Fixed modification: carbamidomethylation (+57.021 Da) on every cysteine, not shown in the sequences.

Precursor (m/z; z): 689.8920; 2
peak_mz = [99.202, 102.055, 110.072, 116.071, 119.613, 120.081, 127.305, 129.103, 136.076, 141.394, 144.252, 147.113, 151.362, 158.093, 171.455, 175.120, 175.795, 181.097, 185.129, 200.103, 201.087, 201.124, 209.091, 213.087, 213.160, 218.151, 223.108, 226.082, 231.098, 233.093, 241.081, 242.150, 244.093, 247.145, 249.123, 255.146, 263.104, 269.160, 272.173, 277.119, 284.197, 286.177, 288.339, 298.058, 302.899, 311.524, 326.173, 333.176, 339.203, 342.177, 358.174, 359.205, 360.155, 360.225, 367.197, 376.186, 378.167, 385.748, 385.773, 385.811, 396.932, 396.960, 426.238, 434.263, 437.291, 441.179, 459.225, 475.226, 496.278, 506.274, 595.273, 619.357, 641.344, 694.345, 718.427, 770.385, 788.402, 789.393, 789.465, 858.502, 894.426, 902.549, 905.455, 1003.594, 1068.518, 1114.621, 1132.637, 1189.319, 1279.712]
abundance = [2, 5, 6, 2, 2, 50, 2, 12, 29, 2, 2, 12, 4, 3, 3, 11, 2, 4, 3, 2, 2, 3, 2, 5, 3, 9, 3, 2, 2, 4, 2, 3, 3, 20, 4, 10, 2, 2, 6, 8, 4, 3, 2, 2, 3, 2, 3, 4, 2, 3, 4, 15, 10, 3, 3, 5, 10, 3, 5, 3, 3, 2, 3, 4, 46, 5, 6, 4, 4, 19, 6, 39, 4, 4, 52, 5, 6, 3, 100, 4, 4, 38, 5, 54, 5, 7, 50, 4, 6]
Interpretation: VFETLAVLFSPR
Match confidence: 99%
PTMs: none; Calculated monoisotopic mass: 1377.7656 Da; Matched intensity: 67%; Order not shown by the fragments: none
Peak identities: y7+ 789.465, y9+ 1003.594, y6+ 718.427, F immonium 120.081, y10+ 1132.637, y5+ 619.357, y8+ 902.549, b2+ 247.145, y4+ 506.274, y3+ 359.205, y1+ 175.120, y2-NH3+ 255.146, int. FET 378.167, int. FET-H2O 360.155, int. FE 277.119, y10-H2O+ 1114.621, y11+ 1279.712, y2+ 272.173, b4-H2O+ 459.225, b3+ 376.186, E immonium 102.055, int. ET-H2O 213.087, int. FE-CO 249.123, int. LAV 284.197, b3-H2O+ 358.174, y3-NH3+ 342.177, int. VL 213.160, y1-NH3+ 158.093, int. TLA 286.177, int. LA 185.129, int. ET 231.098

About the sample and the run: Experimental condition: organism: Treponema phagedenis; material: cell pellet. The protease here was trypsin. MS/MS acquired on Q Exactive.